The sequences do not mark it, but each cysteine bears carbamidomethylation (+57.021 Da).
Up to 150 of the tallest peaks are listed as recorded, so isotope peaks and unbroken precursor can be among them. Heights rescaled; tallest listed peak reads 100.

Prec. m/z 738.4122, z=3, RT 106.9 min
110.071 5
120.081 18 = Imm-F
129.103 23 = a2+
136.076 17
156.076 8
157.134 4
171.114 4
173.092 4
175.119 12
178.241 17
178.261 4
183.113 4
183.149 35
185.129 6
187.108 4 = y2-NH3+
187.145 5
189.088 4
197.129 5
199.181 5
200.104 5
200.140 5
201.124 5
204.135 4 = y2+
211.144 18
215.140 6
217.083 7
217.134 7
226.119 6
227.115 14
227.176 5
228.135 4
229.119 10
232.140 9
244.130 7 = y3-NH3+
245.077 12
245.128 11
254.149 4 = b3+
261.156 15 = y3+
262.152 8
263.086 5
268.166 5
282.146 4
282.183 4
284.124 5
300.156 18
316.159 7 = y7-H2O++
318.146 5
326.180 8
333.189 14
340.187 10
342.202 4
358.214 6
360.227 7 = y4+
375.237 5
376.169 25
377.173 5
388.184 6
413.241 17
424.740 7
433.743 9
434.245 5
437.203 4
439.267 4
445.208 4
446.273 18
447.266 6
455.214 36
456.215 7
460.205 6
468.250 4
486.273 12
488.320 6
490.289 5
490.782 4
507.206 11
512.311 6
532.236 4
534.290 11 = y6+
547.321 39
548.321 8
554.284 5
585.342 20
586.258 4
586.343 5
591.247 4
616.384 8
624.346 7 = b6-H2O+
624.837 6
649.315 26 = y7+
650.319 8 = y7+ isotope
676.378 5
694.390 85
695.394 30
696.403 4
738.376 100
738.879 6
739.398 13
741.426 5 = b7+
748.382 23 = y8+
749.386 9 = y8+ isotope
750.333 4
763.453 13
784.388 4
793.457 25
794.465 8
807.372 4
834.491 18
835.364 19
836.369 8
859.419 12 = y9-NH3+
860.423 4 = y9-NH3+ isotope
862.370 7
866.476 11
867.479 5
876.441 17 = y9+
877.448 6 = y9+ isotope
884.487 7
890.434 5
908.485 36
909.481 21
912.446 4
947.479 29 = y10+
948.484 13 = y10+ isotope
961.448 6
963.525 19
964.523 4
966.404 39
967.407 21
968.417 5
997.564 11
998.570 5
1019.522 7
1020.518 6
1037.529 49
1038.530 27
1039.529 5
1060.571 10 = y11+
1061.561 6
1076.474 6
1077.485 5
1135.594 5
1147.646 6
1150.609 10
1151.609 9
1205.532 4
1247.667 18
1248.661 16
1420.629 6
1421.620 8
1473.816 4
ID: GVPFIQVPTTLLAQVDSSVGGK
Match confidence: fairly high
PTMs: none
Monoisotopic mass: 2212.2103 Da
Mass error: +2.0 ppm
Matched intensity: 16%
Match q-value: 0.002
Precursor neutral mass: 2212.215 Da

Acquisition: Sample source (organism): Moorella thermoacetica ATCC 39073. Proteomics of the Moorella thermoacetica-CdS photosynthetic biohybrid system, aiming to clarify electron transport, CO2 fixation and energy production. Conditions of this sample: strain: ATCC 39073. Digestion enzyme: trypsin. The measurements used Orbitrap Fusion Lumos as the mass spectrometer and HCD for fragmentation.